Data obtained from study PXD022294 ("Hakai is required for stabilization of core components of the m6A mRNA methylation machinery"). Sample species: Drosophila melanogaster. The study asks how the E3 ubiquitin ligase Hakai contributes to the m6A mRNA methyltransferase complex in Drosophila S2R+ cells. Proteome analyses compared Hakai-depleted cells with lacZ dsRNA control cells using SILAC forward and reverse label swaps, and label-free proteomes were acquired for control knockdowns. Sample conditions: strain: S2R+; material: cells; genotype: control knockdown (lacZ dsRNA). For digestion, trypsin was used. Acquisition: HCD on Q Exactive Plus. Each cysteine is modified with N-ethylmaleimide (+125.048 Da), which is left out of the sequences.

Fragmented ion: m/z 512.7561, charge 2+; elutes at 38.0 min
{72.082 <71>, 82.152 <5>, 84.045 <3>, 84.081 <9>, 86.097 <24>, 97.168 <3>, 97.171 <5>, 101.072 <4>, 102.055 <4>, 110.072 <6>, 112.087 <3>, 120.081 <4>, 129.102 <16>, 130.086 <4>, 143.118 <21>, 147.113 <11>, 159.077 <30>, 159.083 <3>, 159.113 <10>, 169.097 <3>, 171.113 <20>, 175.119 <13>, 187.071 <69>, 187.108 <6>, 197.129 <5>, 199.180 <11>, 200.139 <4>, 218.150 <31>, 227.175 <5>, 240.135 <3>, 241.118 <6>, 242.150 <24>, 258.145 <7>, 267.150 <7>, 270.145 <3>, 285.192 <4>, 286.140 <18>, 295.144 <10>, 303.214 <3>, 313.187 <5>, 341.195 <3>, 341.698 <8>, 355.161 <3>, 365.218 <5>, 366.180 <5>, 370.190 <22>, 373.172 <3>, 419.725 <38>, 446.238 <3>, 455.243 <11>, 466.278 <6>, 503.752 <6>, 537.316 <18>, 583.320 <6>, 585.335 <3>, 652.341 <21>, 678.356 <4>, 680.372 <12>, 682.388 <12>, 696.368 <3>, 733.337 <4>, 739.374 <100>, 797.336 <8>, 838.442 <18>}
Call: DAVSDAYKR
Assignment confidence: very high
Modified residues: none; Elemental formula: C43H69N13O16; Theoretical neutral mass: 1023.4985 Da; Share of listed intensity explained: 65%; Cleavages seen: 8 of 8; Protein's organism: Drosophila melanogaster
What each peak is:
ion	m/z
y6	739.374
imm(V)	72.082
b2	187.071
y7++	419.725
a2	159.077
y6++	370.190
int(AV-CO)	143.118
y5	652.341
int(AV)	171.113
y4	537.316
b3	286.140
y7	838.442
y1	175.119
y8++	455.243
int(VS-CO)	159.113
imm(K-NH3)	84.081
a3	258.145
int(VS)	187.108
y3	466.278
parent-H2O++	503.752
imm(R-NH3)	112.087
y2	303.214
b4	373.172
b4-H2O	355.161
int(VS-H2O)	169.097
y8-H2O++	446.238